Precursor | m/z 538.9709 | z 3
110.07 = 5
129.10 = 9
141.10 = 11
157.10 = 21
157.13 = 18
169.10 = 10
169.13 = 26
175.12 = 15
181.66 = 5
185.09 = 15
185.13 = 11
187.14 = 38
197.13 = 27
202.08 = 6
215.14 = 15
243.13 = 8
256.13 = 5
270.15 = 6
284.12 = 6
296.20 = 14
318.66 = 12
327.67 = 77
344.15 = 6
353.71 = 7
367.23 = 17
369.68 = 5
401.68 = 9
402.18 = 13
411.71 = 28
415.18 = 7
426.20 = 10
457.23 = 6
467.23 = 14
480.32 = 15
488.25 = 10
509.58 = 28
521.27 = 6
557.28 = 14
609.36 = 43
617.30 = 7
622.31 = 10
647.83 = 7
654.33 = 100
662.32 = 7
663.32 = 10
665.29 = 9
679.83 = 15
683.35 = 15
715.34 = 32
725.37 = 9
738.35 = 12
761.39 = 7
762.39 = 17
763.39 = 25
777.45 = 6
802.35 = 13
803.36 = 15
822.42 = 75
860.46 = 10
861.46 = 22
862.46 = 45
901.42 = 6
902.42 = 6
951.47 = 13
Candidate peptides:
  LAPVVALEPAPGTHSR (99%)
PTMs: none; Precursor error: +1.2 ppm; Explained intensity: 44%; Observed mass: 1613.891 Da
Peak assignments:
110.07 = 5 (imm(H))
129.10 = 9 (?)
141.10 = 11 (?)
157.10 = 21 (?)
157.13 = 18 (a2)
169.10 = 10 (?)
169.13 = 26 (?)
175.12 = 15 (y1)
181.66 = 5 (?)
185.09 = 15 (?)
185.13 = 11 (b2)
187.14 = 38 (?)
197.13 = 27 (?)
202.08 = 6 (?)
215.14 = 15 (?)
243.13 = 8 (?)
256.13 = 5 (?)
270.15 = 6 (?)
284.12 = 6 (?)
296.20 = 14 (internal PVV)
318.66 = 12 (y6-H2O 2+)
327.67 = 77 (y6 2+)
344.15 = 6 (?)
353.71 = 7 (?)
367.23 = 17 (internal APVV)
369.68 = 5 (?)
401.68 = 9 (?)
402.18 = 13 (?)
411.71 = 28 (y8 2+)
415.18 = 7 (?)
426.20 = 10 (?)
457.23 = 6 (?)
467.23 = 14 (y9-H2O 2+)
480.32 = 15 (b5)
488.25 = 10 (?)
509.58 = 28 (?)
521.27 = 6 (?)
557.28 = 14 (y5)
609.36 = 43 (internal PVVALE)
617.30 = 7 (?)
622.31 = 10 (?)
647.83 = 7 (?)
654.33 = 100 (y6)
662.32 = 7 (?)
663.32 = 10 (?)
665.29 = 9 (?)
679.83 = 15 (?)
683.35 = 15 (?)
715.34 = 32 (?)
725.37 = 9 (y7)
738.35 = 12 (?)
761.39 = 7 (?)
762.39 = 17 (?)
763.39 = 25 (?)
777.45 = 6 (?)
802.35 = 13 (?)
803.36 = 15 (?)
822.42 = 75 (y8)
860.46 = 10 (?)
861.46 = 22 (?)
862.46 = 45 (?)
901.42 = 6 (?)
902.42 = 6 (?)
951.47 = 13 (y9)
Likely also present: SPADVELVHEVM(+15.99)DR (3+, m/z 538.26): b2 = 185.09, b3 = 256.13, y5 = 665.29, y6 = 802.35, y7 = 901.42

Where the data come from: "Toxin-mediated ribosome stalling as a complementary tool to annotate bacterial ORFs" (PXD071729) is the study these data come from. The material is from Mycobacterium tuberculosis H37Rv. Proteolysis was carried out with trypsin. The instrument was Orbitrap Eclipse.